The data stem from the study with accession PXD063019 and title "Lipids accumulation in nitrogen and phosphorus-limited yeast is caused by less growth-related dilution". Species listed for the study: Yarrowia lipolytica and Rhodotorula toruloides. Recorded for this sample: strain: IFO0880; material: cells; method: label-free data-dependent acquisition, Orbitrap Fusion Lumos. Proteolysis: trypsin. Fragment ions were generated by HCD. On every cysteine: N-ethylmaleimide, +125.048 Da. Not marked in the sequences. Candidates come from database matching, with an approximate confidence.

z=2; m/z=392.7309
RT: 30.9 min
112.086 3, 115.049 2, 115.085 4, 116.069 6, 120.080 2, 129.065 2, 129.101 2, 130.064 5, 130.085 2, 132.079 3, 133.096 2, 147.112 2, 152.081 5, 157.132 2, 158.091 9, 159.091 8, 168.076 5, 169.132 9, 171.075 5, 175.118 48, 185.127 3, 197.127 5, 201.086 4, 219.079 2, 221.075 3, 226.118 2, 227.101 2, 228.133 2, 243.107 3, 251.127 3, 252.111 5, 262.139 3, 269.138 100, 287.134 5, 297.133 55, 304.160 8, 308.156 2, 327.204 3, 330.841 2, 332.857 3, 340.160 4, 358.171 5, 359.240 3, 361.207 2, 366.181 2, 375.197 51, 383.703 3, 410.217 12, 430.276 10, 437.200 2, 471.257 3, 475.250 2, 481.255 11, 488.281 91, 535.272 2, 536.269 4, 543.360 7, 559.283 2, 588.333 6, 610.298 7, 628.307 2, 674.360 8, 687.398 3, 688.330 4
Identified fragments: 147.112 is y_1 +K, 262.139 is y_2 +D, 361.207 is y_3 +V, 475.250 is y_4 +N, 588.333 is y_5 +I, 687.398 is y_6 +V, 197.127 is b_2 +PV, 129.101 is y_1-H2O, 130.085 is y_1-NH3, 169.132 is a_2
Leading candidate: PVINVDK
Est. probability: 85%
Next best: none
Elemental formula: C35H61N9O11
Monoisotopic mass: 783.4491 Da
Intensity explained: 6%
Cleavages seen: 6 of 6
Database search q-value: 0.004
Observed mass: 783.447 Da
Stretches of unproven order: none